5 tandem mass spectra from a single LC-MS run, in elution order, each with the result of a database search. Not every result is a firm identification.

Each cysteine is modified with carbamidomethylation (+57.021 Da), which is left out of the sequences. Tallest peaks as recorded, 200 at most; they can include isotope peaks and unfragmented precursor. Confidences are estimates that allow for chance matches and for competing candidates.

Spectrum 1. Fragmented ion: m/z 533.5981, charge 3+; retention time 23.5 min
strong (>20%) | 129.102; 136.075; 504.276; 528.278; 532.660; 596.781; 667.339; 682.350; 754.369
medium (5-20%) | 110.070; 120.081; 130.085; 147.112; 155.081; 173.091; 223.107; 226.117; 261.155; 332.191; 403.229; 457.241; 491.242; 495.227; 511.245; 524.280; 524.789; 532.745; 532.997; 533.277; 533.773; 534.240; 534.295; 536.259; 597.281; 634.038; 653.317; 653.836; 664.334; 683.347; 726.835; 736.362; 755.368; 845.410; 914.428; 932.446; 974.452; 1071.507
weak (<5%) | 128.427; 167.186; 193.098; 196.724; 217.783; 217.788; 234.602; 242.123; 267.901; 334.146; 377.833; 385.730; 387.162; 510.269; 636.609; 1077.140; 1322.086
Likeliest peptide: [Acetyl]-KTGQAPGYSYTAANK
Confidence: confident
Interpreted peaks: 129.102 is y1-H2O, 130.085 is y1-NH3, 136.075 is Y immonium, 147.112 is y1, 155.081 is internal PG, 173.091 is internal TA, 226.117 is internal APG, 261.155 is y2, 332.191 is y3, 403.229 is y4, 457.241 is b4, 504.276 is y5, 510.269 is b5-H2O, 511.245 is b5-NH3, 528.278 is b5, 536.259 is y10++, 664.334 is b7-H2O, 667.339 is y6, 682.350 is b7, 683.347 is b7 13C, 726.835 is b14++, 736.362 is y7-H2O, 754.369 is y7, 755.368 is y7 13C, 845.410 is b8, 914.428 is b9-H2O, 932.446 is b9, 974.452 is y9, 1071.507 is y10

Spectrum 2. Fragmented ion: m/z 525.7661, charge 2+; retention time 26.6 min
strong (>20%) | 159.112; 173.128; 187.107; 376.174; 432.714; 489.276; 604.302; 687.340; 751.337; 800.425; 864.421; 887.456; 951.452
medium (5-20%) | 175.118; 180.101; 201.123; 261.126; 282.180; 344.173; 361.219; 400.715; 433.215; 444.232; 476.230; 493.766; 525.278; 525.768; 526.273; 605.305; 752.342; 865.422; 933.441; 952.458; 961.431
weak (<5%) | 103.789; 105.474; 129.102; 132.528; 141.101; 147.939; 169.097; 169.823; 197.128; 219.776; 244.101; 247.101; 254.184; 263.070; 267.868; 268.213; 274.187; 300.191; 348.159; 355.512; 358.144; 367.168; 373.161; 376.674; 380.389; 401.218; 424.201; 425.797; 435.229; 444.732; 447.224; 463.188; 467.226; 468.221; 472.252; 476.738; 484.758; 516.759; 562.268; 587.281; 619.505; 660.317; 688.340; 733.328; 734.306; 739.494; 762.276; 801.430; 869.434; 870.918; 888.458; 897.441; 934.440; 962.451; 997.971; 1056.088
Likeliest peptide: VSLM[Oxidation]DQSVR
Confidence: confident
Interpreted peaks: 159.112 is a2, 169.097 is b2-H2O, 173.128 is internal SL-CO, 175.118 is y1, 187.107 is b2, 201.123 is internal SL, 261.126 is internal LM[Oxidation], 263.070 is internal M[Oxidation]D, 274.187 is y2, 282.180 is b3-H2O, 300.191 is b3, 344.173 is y6-CH4SO++, 348.159 is internal SLM[Oxidation], 361.219 is y3, 367.168 is y6-H2O++, 376.174 is y6++, 376.674 is y6++ 13C, 400.715 is y7-CH4SO++, 401.218 is y7-CH4SO++ 13C, 424.201 is y7-NH3++, 432.714 is y7++, 433.215 is y7++ 13C, 444.232 is y8-CH4SO++, 444.732 is y8-CH4SO++ 13C, 447.224 is b4, 467.226 is y8-H2O++, 472.252 is y4-NH3, 476.230 is y8++, 489.276 is y4, 493.766 is precursor-CH4SO++, 516.759 is precursor-H2O++, 525.768 is precursor++, 526.273 is precursor++ 13C, 587.281 is y5-NH3, 604.302 is y5, 605.305 is y5 13C, 687.340 is y6-CH4SO, 688.340 is y6-CH4SO 13C, 733.328 is y6-H2O, 734.306 is y6-NH3, 751.337 is y6, 752.342 is y6 13C, 800.425 is y7-CH4SO, 801.430 is y7-CH4SO 13C, 864.421 is y7, 865.422 is y7 13C, 887.456 is y8-CH4SO, 888.458 is y8-CH4SO 13C, 933.441 is y8-H2O, 934.440 is y8-H2O 13C, 951.452 is y8, 952.458 is y8 13C

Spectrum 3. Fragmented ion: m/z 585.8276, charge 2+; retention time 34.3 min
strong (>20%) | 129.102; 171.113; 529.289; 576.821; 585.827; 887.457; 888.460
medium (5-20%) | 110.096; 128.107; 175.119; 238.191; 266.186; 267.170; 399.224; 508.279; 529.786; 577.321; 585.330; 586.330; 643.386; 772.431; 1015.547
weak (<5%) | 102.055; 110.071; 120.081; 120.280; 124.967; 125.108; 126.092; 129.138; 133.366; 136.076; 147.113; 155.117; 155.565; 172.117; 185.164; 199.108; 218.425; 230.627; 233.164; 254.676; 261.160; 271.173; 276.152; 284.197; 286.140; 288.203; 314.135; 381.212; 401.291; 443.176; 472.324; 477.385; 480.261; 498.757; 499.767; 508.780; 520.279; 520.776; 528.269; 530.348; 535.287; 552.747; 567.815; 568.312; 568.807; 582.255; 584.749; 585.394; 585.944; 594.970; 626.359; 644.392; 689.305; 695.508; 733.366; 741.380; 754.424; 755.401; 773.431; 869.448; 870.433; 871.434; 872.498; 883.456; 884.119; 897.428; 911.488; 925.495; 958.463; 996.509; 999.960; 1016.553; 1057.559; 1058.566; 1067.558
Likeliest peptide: [Acetyl]-LKDENGALIR
Confidence: confident
Interpreted peaks: 102.055 is E immonium, 128.107 is a1, 175.119 is y1, 266.186 is b2-H2O, 267.170 is b2-NH3, 284.197 is b2, 288.203 is y2, 381.212 is b3-H2O, 399.224 is b3, 401.291 is y3, 472.324 is y4, 499.767 is y9-NH3++, 508.279 is y9++, 508.780 is y9++ 13C, 528.269 is b4, 576.821 is precursor-H2O++, 577.321 is precursor-H2O++ 13C, 585.827 is precursor++, 586.330 is precursor++ 13C, 626.359 is y6-NH3, 643.386 is y6, 644.392 is y6 13C, 754.424 is y7-H2O, 755.401 is y7-NH3, 772.431 is y7, 773.431 is y7 13C, 869.448 is y8-H2O, 870.433 is y8-NH3, 871.434 is y8-NH3 13C, 883.456 is b8, 887.457 is y8, 888.460 is y8 13C, 1015.547 is y9, 1016.553 is y9 13C

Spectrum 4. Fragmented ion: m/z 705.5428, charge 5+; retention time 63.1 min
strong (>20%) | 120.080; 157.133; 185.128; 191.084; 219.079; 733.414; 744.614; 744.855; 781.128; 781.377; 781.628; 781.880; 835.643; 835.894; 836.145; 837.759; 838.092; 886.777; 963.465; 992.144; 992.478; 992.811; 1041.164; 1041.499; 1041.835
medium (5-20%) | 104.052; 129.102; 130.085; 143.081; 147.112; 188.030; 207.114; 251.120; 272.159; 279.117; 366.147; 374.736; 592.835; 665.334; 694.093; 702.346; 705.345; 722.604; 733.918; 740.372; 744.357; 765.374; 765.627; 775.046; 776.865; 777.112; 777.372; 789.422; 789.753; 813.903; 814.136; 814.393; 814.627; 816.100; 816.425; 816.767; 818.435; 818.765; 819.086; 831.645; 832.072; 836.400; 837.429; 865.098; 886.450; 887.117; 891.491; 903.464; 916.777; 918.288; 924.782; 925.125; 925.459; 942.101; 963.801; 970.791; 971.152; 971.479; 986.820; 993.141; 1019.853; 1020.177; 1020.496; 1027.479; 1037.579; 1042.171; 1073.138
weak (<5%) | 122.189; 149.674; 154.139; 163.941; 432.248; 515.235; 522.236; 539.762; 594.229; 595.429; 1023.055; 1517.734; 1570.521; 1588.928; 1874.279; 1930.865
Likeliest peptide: ALSMFSDDFGSFM[Oxidation]RPHSEPLAFPARPGGAGNIK
Confidence: tentative
Alternative assignments: ALSM[Oxidation]FSDDFGSFMRPHSEPLAFPARPGGAGNIK [tentative]
Same sequence; the site is what is uncertain.
Interpreted peaks (top candidate): 104.052 is M immonium, 120.080 is F immonium, 129.102 is y1-H2O, 130.085 is y1-NH3, 147.112 is y1, 157.133 is a2, 185.128 is b2, 272.159 is b3, 366.147 is internal SMF, 592.835 is y12++, 733.414 is y15++, 733.918 is y15++ 13C, 740.372 is y21+++, 789.422 is y22+++, 789.753 is y22+++ 13C, 818.435 is y23+++, 818.765 is y23+++ 13C, 837.429 is y24+++, 837.759 is y24+++ 13C, 838.092 is y24+++ 13C2, 886.450 is y25+++, 886.777 is y25+++ 13C, 887.117 is y25+++ 13C2, 924.782 is y26+++, 925.125 is y26+++ 13C, 925.459 is y26+++ 13C2, 992.144 is y28+++, 992.478 is y28+++ 13C, 992.811 is y28+++ 13C2, 993.141 is y28+++ 13C3, 1037.579 is y11, 1041.164 is y29+++, 1041.499 is y29+++ 13C, 1041.835 is y29+++ 13C2, 1042.171 is y29+++ 13C3

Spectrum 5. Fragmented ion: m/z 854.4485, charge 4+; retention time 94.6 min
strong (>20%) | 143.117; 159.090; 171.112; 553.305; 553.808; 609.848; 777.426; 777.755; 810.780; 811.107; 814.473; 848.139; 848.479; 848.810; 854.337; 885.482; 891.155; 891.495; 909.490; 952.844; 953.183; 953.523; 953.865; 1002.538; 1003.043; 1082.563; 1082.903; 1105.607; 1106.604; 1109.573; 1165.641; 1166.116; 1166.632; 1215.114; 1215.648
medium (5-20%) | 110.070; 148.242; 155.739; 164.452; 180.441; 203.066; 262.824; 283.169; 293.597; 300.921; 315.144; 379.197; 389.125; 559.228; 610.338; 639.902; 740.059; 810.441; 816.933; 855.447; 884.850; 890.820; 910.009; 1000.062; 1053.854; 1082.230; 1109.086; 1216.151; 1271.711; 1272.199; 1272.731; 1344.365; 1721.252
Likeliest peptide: GLSDGEWQLVLNVWGKVEADIPGHGQEVLIR
Confidence: fairly confident
Interpreted peaks: 110.070 is H immonium, 143.117 is a2, 159.090 is W immonium, 171.112 is b2, 203.066 is internal SD, 315.144 is internal WQ, 389.125 is internal SDGE, 553.305 is y10++, 553.808 is y10++ 13C, 559.228 is b6, 609.848 is y11++, 777.426 is y21+++, 777.755 is y21+++ 13C, 810.441 is y22+++, 810.780 is y22+++ 13C, 814.473 is y7, 816.933 is y15++, 848.139 is y23+++, 848.479 is y23+++ 13C, 848.810 is y23+++ 13C2, 890.820 is y24+++, 891.155 is y24+++ 13C, 891.495 is y24+++ 13C2, 909.490 is y17++, 952.844 is y25+++, 953.183 is y25+++ 13C, 953.523 is y25+++ 13C2, 953.865 is y25+++ 13C3, 1002.538 is y18++, 1003.043 is y18++ 13C, 1082.230 is y29+++, 1082.563 is y29+++ 13C, 1082.903 is y29+++ 13C2, 1105.607 is y10, 1106.604 is y10 13C, 1109.086 is y20++, 1165.641 is y21++, 1271.711 is y23++

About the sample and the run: The sample was sourced from Homo sapiens. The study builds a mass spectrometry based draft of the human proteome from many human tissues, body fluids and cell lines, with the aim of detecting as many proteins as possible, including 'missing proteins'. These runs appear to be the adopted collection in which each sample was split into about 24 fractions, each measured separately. Protease used: trypsin. Fragmentation was carried out by HCD.